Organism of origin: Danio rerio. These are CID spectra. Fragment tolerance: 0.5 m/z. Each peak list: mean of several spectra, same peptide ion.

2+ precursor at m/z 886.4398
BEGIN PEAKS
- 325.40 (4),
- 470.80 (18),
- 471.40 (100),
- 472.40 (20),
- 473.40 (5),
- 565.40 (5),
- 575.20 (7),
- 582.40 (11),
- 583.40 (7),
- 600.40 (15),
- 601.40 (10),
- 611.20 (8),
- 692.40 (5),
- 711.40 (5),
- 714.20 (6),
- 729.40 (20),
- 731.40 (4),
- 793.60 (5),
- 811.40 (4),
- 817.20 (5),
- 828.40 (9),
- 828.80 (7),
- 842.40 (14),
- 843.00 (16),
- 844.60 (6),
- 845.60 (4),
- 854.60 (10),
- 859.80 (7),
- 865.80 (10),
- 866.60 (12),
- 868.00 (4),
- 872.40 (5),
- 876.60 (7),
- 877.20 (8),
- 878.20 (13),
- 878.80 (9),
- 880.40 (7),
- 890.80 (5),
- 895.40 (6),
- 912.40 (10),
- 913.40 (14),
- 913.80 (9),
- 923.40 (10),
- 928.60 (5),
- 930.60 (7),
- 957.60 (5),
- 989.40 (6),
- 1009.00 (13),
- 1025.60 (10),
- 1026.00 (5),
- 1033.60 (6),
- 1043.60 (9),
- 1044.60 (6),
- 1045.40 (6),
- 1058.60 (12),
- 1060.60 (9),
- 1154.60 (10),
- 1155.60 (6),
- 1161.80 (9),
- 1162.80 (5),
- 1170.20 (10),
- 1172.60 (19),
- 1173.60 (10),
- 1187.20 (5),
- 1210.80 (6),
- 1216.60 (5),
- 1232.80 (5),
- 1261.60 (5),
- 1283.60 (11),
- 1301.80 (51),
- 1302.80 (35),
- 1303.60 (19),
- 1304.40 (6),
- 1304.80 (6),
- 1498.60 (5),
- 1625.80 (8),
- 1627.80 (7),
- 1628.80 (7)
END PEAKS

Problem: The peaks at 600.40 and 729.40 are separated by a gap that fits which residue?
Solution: Subtraction gives 129.00, which matches the residue mass of glutamate (E) (129.04).

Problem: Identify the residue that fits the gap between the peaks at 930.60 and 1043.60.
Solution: Observed 113.00, residue mass 113.08, matched to leucine or isoleucine (L/I).

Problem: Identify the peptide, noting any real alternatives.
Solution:
* GFC[+57.0215]FVTFALEEPVQK (very high, 99%)

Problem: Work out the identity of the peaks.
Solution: y4 471.40 | y5 600.40 | y6 729.40 | y7 842.40 | y8 913.40 | y9 1060.60 | y10 1161.80 | b5 611.20 | b8 930.60 | b9 1043.60 | b10 1172.60 | b11 1301.80 | b14 1625.80 | y5-H2O 582.40 | y6-H2O 711.40 | y8-H2O 895.40 | b8-H2O 912.40 | b9-H2O 1025.60 | b10-H2O 1154.60 | b11-H2O 1283.60 | y4 isotope 472.40 | b9 isotope 1044.60 | b10-H2O isotope 1155.60 | y10 isotope 1162.80 | b10 isotope 1173.60 | b11 isotope 1302.80